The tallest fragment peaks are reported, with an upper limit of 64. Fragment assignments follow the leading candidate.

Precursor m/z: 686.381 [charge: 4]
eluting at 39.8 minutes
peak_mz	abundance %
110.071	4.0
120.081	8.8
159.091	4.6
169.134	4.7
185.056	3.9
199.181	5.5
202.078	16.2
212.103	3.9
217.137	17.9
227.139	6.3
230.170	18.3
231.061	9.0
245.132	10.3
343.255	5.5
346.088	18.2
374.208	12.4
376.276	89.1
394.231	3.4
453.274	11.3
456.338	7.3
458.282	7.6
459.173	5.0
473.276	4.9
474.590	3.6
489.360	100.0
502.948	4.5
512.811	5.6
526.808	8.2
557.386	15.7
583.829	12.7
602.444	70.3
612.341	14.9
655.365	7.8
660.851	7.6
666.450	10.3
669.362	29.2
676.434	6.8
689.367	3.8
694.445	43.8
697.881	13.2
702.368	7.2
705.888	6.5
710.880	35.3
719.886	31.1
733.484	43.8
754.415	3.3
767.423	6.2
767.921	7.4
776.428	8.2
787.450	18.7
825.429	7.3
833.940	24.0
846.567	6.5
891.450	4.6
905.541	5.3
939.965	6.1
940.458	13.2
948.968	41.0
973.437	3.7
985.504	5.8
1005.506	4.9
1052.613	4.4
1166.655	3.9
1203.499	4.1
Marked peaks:
| m/z | ion |
|---|---|
| 110.071 | Imm-H |
| 120.081 | Imm-F |
| 212.103 | int(PN) |
| 217.137 | int(IM-CO) |
| 230.170 | whole tag |
| 231.061 | int(DN(deam)) |
| 245.132 | int(IM) |
| 343.255 | b1 |
| 346.088 | int(DN(deam)D) |
| 376.276 | y1 |
| 453.274 | b6²⁺ |
| 456.338 | b2 |
| 459.173 | int(LDN(deam)D) |
| 489.360 | y2 |
| 526.808 | b7²⁺ |
| 557.386 | b3 |
| 583.829 | b8²⁺ |
| 602.444 | y3 |
| 612.341 | b9²⁺ |
| 660.851 | b10-NH3²⁺ |
| 666.450 | a4 |
| 669.362 | b10²⁺ |
| 676.434 | b4-H2O |
| 694.445 | b4 |
| 710.880 | b11-H2O²⁺ |
| 719.886 | b11²⁺ |
| 733.484 | y4 |
| 767.423 | b12-H2O²⁺ |
| 767.921 | b12-NH3²⁺ |
| 776.428 | b12²⁺ |
| 825.429 | b13-NH3²⁺ |
| 833.940 | b13²⁺ |
| 846.567 | y5 |
| 891.450 | b14²⁺ |
| 905.541 | b6 |
| 939.965 | b15-H2O²⁺ |
| 940.458 | b15-NH3²⁺ |
| 948.968 | b15²⁺ |
| 1005.506 | b16²⁺ |
| 1052.613 | b7 |
| 1166.655 | b8 |
Best candidate: (tmt)-IITHPNFNGNTLDN(deam)DIMLIK(tmt)
Reliability: high, 90%
Lower-ranked matches: (tmt)-IITHPNFNGNTLDNDIMLIK(tmt) via the M+1 peak - very low, 5%
Modifications: a TMT 6/10/11-plex tag on the N-terminus, deamidation on N14 and a TMT 6/10/11-plex tag on K20
Intensity explained: 83%
Source protein: Trypsin (P00761)
Residues the ladder does not order: P5-N6

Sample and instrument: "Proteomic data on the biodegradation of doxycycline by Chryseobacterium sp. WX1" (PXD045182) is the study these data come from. Sample species: Chryseobacterium sp. P567. Experimental condition: strain: WX1; material: cells; time: 24 h; medium: doxycycline degradation medium. The protease used was trypsin. Fragmentation was carried out by HCD, with Orbitrap Exploris 480 as the instrument.